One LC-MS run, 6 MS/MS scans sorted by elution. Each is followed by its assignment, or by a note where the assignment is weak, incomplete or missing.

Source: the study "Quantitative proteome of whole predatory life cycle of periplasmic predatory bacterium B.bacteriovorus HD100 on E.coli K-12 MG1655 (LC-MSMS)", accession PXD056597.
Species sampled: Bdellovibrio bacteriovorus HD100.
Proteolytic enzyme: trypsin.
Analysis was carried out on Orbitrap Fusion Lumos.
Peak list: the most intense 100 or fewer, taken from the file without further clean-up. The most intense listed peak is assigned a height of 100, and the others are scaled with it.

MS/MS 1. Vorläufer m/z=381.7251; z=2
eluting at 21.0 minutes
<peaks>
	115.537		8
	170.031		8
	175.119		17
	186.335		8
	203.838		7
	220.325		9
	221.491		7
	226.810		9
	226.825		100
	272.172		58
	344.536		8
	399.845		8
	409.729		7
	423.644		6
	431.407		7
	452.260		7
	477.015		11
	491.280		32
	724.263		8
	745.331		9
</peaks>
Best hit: none found
Observed mass: 761.436 Da

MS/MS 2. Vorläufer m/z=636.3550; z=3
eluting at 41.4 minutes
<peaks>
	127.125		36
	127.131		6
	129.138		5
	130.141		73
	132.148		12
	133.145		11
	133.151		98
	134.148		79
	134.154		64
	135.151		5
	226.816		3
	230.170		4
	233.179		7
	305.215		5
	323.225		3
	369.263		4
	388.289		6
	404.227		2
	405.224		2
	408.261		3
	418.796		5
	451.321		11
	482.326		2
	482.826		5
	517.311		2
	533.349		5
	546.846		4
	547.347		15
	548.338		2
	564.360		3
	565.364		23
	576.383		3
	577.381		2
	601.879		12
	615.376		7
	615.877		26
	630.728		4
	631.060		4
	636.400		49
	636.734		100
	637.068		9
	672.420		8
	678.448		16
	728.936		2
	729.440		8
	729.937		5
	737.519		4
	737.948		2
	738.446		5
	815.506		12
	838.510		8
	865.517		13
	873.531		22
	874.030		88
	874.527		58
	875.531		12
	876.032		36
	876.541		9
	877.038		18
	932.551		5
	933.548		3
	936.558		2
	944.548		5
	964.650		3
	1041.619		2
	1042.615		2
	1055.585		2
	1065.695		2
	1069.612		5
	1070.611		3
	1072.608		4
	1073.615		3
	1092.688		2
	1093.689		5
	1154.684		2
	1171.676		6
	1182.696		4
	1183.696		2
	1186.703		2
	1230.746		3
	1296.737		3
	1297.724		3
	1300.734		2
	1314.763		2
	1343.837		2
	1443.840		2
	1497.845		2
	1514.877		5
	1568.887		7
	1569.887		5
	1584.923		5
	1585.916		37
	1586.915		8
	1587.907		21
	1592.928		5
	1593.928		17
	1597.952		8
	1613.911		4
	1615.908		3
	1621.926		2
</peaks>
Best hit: not identified
Observed mass: 1906.043 Da
Part of the spectrum fits: [TMTpro]-K[TMTpro]VQEHLNK[TMTpro], charge 3, m/z 636.73; its peaks: y1 (451.321), y2 (565.364), y3 (678.448), y4 (815.506), y5 (944.548), b3 (964.650), y6 (1072.608), b4 (1093.689), y7 (1171.676), b5 (1230.746), b6 (1343.837)

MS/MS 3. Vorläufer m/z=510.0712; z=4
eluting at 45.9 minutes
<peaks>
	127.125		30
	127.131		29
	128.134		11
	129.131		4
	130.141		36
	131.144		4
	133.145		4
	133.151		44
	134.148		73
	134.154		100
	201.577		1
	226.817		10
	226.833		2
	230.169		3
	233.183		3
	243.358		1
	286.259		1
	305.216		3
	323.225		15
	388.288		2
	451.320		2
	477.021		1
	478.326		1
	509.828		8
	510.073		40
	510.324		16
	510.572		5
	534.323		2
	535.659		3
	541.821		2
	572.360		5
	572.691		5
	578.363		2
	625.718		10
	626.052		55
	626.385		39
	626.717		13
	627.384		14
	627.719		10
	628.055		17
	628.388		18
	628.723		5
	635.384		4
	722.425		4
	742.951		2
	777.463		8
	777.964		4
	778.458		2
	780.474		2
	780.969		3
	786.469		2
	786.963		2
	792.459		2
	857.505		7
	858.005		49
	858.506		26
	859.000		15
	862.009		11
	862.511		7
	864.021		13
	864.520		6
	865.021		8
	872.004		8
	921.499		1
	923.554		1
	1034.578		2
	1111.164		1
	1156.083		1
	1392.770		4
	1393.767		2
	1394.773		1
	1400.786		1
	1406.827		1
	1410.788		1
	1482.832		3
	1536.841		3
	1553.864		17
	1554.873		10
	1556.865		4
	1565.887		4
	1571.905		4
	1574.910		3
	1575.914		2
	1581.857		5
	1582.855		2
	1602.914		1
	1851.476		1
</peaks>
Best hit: unknown
Observed mass: 2036.256 Da

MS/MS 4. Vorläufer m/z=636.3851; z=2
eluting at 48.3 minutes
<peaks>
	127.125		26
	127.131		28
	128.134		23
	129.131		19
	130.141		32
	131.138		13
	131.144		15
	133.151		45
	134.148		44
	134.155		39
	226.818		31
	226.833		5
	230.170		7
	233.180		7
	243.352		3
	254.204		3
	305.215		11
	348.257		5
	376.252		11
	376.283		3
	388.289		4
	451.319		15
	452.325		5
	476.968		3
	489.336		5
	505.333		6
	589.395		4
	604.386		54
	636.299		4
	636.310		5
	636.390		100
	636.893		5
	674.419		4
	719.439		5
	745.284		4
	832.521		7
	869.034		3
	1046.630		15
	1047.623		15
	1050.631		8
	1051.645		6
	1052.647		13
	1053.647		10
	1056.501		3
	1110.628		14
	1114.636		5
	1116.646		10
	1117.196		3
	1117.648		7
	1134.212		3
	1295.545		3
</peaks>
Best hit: none found
Observed mass: 1270.756 Da

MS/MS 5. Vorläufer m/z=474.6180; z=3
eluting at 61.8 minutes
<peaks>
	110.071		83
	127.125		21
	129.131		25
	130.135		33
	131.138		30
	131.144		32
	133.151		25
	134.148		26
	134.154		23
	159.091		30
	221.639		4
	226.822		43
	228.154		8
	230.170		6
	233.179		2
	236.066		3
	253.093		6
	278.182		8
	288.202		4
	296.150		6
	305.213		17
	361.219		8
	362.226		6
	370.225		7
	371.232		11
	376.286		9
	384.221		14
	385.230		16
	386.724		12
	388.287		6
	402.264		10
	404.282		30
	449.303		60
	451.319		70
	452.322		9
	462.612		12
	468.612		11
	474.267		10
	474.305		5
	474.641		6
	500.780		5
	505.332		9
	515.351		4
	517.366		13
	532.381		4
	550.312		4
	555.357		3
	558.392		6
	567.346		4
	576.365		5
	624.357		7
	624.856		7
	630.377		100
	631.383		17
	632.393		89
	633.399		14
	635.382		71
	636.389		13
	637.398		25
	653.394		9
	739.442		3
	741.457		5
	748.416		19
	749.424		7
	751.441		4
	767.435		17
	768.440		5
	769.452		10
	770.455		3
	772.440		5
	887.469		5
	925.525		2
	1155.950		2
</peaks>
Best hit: no reliable match
Observed mass: 1420.832 Da

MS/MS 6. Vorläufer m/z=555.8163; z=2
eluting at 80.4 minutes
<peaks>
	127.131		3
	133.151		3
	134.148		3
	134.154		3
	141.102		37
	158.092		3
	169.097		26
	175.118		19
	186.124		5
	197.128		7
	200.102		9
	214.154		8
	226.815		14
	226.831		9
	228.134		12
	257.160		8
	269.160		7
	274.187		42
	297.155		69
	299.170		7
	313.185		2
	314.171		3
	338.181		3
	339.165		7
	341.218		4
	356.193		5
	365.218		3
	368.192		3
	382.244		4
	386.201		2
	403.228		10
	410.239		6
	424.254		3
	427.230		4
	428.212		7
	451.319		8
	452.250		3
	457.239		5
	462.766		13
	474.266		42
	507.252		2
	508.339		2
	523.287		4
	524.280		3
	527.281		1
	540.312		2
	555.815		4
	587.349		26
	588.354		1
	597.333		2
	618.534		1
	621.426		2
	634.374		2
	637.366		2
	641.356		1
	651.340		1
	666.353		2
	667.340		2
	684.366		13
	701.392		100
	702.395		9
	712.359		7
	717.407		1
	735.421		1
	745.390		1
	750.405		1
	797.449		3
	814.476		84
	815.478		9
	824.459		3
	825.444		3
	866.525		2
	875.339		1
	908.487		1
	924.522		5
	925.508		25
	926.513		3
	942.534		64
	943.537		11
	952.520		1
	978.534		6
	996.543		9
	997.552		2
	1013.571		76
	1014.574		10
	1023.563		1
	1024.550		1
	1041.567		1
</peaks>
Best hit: unknown
Observed mass: 1109.618 Da